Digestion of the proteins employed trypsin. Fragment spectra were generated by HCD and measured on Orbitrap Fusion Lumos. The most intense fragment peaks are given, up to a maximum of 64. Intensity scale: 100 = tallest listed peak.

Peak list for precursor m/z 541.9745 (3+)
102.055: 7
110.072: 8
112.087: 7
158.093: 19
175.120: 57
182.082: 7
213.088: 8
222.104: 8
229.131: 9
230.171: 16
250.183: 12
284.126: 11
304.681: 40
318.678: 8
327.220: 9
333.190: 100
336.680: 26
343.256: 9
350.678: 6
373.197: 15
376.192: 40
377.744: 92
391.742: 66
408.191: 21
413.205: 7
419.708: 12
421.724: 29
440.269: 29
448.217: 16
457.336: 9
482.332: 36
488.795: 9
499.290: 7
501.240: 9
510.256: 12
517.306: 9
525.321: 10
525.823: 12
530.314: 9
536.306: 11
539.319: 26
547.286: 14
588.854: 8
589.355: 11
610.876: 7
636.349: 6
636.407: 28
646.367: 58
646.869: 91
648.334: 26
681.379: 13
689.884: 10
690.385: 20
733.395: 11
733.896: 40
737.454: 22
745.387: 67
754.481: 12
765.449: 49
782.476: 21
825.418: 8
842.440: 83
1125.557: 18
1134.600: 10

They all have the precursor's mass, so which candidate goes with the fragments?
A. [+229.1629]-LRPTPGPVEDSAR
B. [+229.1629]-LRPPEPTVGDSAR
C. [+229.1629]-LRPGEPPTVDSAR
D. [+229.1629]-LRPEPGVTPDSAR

It is C, [+229.1629]-LRPGEPPTVDSAR. Tally of matched b and y ions: 9 for A, 9 for B, 21 for C and 12 for D.

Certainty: 0.99
Interpreted peaks: E immonium (102.055), R-17 immonium (112.087), y1-17 (158.093), y1 (175.120), y2-17 (229.131), whole tag (230.171), b2^2 (250.183), int(PGE) (284.126), b4^2 (327.220), y3 (333.190), b1 (343.256), y7^2 (373.197), b5^2 (391.742), int(PTVD) (413.205), y8^2 (421.724), b6^2 (440.269), y4 (448.217), b2-17 (482.332), b7^2 (488.795), int(PPTVD) (510.256), b8-18^2 (530.314), b8^2 (539.319), y5 (547.286), b9^2 (588.854), b9^2 iso1 (589.355), b4-17 (636.407), b10^2 (646.367), b10^2 iso1 (646.869), y6 (648.334), b11^2 (689.884), y7 (745.387), a5 (754.481), b5-17 (765.449), b5 (782.476), y8-17 (825.418), y8 (842.440), y11 (1125.557)